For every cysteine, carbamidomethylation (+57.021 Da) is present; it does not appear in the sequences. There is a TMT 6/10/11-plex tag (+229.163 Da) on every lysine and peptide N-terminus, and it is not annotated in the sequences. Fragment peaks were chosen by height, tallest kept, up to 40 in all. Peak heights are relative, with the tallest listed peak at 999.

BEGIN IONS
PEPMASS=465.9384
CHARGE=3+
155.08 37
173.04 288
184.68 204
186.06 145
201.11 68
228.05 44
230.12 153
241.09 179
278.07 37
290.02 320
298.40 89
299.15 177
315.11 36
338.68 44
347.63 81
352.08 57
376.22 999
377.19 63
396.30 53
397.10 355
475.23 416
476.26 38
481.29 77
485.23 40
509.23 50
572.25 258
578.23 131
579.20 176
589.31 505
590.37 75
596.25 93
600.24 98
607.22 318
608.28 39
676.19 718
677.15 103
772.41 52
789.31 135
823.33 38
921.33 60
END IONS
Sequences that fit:
* S(+79.97)PISINVK (prob. 99%)
PTMs: phosphorylation on S1
Precursor error: -0.5 ppm
Explained intensity: 59%
Bond coverage: 6 of 7
Protein match: Cyclin-L1 (CCNL1, Q9UK58)
Location: 352-359
Protein's organism: Homo sapiens
Measured neutral mass: 1394.793 Da
Order taken from the database: P2-I3
Assignments:
| m/z | ion |
|---|---|
| 299.15 | b4-H3PO4 2+ |
| 338.68 | b4-H2O 2+ |
| 347.63 | b4 2+ |
| 376.22 | y1 |
| 377.19 | y1 M+1 |
| 396.30 | b2-H3PO4 |
| 397.10 | b1 |
| 475.23 | y2 |
| 476.26 | y2 M+1 |
| 509.23 | b3-H3PO4 |
| 572.25 | y3-NH3 |
| 579.20 | a3 |
| 589.31 | y3 |
| 590.37 | y3 M+1 |
| 596.25 | b4-H3PO4 |
| 607.22 | b3 |
| 608.28 | b3 M+1 |
| 772.41 | y5-NH3 |
| 789.31 | b5-H2O or y5 |
| 823.33 | b6-H3PO4 |
| 921.33 | b6 |

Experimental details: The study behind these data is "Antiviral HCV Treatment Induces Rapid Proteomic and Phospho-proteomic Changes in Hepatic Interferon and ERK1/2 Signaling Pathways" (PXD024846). The sample material stems from Homo sapiens. The sample: material: liver biopsy; clinical group: chronic hepatitis C virus infection; treatment: before and after direct-acting antiviral therapy mixed in TMT plex. What were the spectra measured on? Orbitrap Fusion. The fragment scans are low resolution (about ±0.5 m/z).